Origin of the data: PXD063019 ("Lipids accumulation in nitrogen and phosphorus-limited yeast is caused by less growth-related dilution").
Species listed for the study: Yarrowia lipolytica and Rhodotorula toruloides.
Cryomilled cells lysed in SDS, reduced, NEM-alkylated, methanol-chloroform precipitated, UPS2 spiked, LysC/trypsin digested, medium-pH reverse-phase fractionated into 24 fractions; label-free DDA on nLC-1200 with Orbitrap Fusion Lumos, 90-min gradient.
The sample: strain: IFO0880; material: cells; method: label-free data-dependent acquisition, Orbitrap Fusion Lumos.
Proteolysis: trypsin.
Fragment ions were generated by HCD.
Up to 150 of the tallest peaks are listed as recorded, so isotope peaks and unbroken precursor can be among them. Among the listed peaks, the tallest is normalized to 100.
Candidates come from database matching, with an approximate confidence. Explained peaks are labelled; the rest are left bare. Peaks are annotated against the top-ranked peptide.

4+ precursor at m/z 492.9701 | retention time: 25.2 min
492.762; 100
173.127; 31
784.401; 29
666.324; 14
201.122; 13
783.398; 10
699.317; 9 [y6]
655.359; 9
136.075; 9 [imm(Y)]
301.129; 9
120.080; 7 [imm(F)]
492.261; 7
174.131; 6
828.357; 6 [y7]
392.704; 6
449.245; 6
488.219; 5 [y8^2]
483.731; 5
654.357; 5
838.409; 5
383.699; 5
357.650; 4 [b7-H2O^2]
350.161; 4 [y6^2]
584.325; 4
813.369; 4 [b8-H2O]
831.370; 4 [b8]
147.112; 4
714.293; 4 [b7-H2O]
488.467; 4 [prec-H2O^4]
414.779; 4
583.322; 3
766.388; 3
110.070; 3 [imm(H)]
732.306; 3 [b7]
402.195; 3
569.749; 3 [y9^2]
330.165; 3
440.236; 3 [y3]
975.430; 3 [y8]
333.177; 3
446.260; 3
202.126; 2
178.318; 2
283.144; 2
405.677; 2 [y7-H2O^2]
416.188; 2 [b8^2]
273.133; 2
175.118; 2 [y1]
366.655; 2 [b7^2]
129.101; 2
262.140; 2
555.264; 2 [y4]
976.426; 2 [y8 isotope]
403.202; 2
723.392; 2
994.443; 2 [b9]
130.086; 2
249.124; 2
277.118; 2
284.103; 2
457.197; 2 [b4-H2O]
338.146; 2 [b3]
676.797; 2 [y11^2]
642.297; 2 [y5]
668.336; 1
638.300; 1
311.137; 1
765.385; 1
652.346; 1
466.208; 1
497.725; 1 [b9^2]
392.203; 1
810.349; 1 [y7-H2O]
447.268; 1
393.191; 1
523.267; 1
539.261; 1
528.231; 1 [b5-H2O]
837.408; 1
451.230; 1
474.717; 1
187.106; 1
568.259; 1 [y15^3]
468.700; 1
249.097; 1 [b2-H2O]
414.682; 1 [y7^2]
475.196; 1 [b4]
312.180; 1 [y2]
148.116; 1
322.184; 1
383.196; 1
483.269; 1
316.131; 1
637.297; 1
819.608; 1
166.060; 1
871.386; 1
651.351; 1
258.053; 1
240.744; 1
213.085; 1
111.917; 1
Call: EHAHAADVYFEGSDQHR
Confidence in the match: 99%
PTMs: none
Elemental formula: C84H117N27O29
Calculated monoisotopic mass: 1967.8511 Da
Precursor error: +0.1 ppm
Bonds covered: 14 of 16
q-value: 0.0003
Species: Rhodotorula toruloides
Measured neutral mass: 1967.851 Da
Order not shown by the fragments: E1-H2